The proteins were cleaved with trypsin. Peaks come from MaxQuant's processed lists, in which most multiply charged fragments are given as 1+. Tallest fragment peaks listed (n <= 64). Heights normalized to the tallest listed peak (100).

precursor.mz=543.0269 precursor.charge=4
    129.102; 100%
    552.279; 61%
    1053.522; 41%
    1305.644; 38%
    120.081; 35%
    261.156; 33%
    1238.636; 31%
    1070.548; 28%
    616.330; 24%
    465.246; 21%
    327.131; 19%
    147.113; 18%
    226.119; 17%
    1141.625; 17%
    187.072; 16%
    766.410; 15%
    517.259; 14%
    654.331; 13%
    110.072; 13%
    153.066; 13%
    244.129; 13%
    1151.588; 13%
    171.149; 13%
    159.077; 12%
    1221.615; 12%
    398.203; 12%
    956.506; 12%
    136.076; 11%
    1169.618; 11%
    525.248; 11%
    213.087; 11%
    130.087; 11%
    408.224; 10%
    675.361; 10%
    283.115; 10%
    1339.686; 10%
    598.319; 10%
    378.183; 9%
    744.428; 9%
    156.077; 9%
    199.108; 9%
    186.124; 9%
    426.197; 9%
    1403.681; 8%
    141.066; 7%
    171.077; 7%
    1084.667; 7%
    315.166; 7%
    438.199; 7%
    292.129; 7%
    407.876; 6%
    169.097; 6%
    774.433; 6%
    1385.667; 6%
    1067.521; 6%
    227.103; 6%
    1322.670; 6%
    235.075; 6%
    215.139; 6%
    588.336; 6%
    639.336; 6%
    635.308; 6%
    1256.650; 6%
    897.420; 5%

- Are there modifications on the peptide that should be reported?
  Affirmative: oxidation on M13.

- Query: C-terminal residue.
  K = lysine.

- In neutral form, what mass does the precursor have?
  It is 2168.078 Da, since (m/z − 1.00728) × 4 gives that value.

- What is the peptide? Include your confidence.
  * KGETTVKPDNVSM[Oxidation]ITSGFNK - 0.99

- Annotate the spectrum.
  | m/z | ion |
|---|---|
| 120.081 | immonium F |
| 129.102 | y1-H2O |
| 130.087 | y1-NH3 |
| 147.113 | y1 |
| 159.077 | int GE-CO |
| 169.097 | b2-NH3 |
| 186.124 | b2 |
| 187.072 | int GE |
| 213.087 | int PD |
| 215.139 | int IT |
| 235.075 | int SM[Oxidation] |
| 244.129 | y2-NH3 |
| 261.156 | y2 |
| 292.129 | int SGF |
| 315.166 | b3 |
| 327.131 | int PDN |
| 398.203 | b4-H2O |
| 408.224 | y3 |
| 426.197 | int PDNV |
| 465.246 | y4 |
| 517.259 | b5 |
| 552.279 | y5 |
| 588.336 | a6 |
| 598.319 | b6-H2O |
| 616.330 | b6 |
| 744.428 | b7 |
| 766.410 | y7 |
| 956.506 | b9 |
| 1053.522 | b10-NH3 |
| 1070.548 | b10 |
| 1141.625 | a11 |
| 1169.618 | b11 |
| 1238.636 | b12-H2O |
| 1256.650 | b12 |
| 1339.686 | b13-CH4SO |
| 1385.667 | b13-H2O |
| 1403.681 | b13 |

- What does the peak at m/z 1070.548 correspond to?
  The ion b10 gives the peak at m/z 1070.548; it corresponds to the first 10 residues (KGETTVKPDN), charge 1+.

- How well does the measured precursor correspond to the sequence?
  The theoretical value, m/z 543.0269, yields a relative error of +0.1 ppm.

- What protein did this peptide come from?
  Activator of 90 kDa heat shock protein ATPase homolog 1 (LOC118276243, A0A2H1WIS9, Spodoptera frugiperda), residues 170 to 189.